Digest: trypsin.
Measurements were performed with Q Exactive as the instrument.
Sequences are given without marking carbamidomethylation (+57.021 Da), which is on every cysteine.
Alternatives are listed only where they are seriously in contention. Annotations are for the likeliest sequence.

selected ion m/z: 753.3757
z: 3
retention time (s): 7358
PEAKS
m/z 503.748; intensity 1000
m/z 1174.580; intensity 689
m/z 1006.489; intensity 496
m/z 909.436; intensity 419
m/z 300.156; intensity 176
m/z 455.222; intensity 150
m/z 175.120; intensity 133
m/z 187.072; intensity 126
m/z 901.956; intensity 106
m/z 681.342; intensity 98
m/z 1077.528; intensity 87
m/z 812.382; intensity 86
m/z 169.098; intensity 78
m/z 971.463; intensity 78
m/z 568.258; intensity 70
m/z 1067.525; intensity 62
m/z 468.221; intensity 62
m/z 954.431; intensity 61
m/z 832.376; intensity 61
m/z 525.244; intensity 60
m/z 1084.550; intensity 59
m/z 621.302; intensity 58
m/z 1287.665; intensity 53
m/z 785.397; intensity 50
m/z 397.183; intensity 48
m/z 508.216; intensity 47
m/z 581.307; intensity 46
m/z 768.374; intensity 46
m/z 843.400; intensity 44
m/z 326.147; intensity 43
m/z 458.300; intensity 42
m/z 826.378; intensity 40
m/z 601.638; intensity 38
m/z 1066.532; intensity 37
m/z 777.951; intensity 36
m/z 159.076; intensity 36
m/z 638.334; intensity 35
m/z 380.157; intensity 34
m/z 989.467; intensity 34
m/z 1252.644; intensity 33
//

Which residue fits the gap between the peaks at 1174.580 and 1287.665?
The gap equals 113.085 and corresponds to leucine or isoleucine (L/I), which has a residue mass of 113.084.

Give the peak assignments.
- y(8)^2+, 503.75
- y(10), 1174.58
- y(8), 1006.49
- y(7), 909.44
- b(3), 300.16
- y(7)^2+, 455.22
- y(1), 175.12
- b(2), 187.07
- y(5), 681.34
- y(9), 1077.53
- y(6), 812.38
- PA internal, 169.10
- b(10), 971.46
- y(4), 568.26
- b(11)-NH3, 1067.53
- PGNAQ internal, 468.22
- b(10)-NH3, 954.43
- b(11), 1084.55
- y(11), 1287.67
- PGNAQL internal, 581.31
- b(9), 843.40
- GPGN internal, 326.15
- b(9)-NH3, 826.38
- b(11)-H2O, 1066.53
- a(2), 159.08
- y(8)-NH3, 989.47
- b(13), 1252.64

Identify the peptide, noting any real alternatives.
GELFGPGNAQLPAPPMLMFDR (0.99)

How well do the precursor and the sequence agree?
By calculation the m/z is 753.3747, which means an error of +1.3 ppm.

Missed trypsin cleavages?
Missed sites: 0.

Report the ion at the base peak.
The peak at m/z 503.748 belongs to y(8)^2+, i.e. the last 8 residues (PPMLMFDR), charge 2+.

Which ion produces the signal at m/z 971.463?
For m/z 971.463, the assignment is b(10): the first 10 residues (GELFGPGNAQ), charge 1+.